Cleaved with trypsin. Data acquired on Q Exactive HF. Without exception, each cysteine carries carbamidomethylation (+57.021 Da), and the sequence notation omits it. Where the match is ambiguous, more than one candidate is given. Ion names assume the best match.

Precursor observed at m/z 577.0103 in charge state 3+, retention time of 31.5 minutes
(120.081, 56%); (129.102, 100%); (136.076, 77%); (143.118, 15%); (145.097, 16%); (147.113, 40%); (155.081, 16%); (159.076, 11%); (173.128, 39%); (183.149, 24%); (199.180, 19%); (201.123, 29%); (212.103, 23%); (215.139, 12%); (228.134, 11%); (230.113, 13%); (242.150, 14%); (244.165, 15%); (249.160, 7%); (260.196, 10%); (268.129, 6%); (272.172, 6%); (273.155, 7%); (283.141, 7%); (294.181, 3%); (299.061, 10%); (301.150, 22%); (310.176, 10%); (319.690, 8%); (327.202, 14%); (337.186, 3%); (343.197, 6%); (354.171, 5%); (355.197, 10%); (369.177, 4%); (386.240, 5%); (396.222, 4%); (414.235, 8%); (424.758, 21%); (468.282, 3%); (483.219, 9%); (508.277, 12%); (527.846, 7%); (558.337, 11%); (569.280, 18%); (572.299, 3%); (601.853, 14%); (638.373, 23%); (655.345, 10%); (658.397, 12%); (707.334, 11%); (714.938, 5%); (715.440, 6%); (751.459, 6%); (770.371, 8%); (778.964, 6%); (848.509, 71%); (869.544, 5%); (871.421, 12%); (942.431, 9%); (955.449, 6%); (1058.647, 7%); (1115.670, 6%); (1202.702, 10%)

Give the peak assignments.
* 638.373 = y5
* 319.690 = y5(2+)
* 751.459 = y6
* 848.509 = y7
* 424.758 = y7(2+)
* 1058.647 = y9
* 1115.670 = y10
* 558.337 = y10(2+)
* 1202.702 = y11
* 601.853 = y11(2+)
* 658.397 = y12(2+)
* 714.938 = y13(2+)
* 778.964 = y15(2+)
* 230.113 = b3
* 301.150 = b4
* 414.235 = b5
* 155.081 = b2-18
* 212.103 = b3-18
* 283.141 = b4-18
* 396.222 = b5-18
* 145.097 = a2
* 273.155 = a4
* 386.240 = a5
* 242.150 = int(GAI)
* 343.197 = int(TGAI)
* 355.197 = int(ISGP)
* 715.440 = y13(2+) 13C

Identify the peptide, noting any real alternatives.
ATGAIISGPIPLPTHKR (99%)

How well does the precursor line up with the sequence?
Theoretical m/z 577.0088; mass error +2.6 ppm.

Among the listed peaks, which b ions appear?
b3, b4 and b5.

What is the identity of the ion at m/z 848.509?
The ion observed at m/z 848.509 is y7. It represents the last 7 residues (PLPTHKR), charge 1+.

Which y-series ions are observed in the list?
y5, y6, y7, y9, y10, y11, y12, y13 and y15.